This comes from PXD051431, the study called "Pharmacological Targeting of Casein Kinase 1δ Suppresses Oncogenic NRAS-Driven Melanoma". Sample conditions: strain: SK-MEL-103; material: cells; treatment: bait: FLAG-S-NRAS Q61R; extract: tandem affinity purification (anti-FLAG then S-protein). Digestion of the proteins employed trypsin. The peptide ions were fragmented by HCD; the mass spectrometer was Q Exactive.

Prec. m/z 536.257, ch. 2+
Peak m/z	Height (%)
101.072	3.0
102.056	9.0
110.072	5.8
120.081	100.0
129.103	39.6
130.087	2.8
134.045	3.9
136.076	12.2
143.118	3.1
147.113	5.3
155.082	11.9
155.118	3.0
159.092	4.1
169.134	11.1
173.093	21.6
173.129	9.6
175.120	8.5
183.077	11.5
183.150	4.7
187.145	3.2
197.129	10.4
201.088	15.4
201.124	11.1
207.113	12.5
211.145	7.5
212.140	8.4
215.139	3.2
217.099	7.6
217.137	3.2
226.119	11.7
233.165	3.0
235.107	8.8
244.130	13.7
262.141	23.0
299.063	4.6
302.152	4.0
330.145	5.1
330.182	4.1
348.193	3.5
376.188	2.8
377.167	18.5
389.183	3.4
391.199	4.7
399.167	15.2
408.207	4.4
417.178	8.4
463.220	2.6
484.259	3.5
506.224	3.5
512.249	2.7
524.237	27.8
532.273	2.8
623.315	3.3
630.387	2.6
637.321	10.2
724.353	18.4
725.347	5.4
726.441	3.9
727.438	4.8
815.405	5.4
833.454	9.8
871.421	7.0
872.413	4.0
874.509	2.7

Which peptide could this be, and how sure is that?
EAFSLFDKD (high, 99%)

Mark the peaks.
120.081 (F immonium) | 524.237 (y4) | 262.141 (y2) | 173.093 (a2) | 377.167 (y3) | 724.353 (y6) | 201.088 (b2) | 244.130 (y2-H2O) | 207.113 (int FS-CO) | 183.077 (b2-H2O) | 201.124 (int SL) | 637.321 (y5) | 173.129 (int SL-CO) | 102.056 (a1) | 235.107 (int FS) | 417.178 (b4-H2O) | 217.099 (int FS-H2O) | 871.421 (y7) | 330.145 (b3-H2O) | 391.199 (int FDK) | 330.182 (int FSL-H2O) | 134.045 (y1) | 348.193 (int FSL) | 506.224 (y4-H2O) | 376.188 (int LFD) | 463.220 (y8-NH3^2)

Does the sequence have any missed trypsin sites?
Cleavage did not occur after K8; the total is 1.

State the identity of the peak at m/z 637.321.
Peak m/z 637.321 -> y5: the last 5 residues (LFDKD), charge 1+.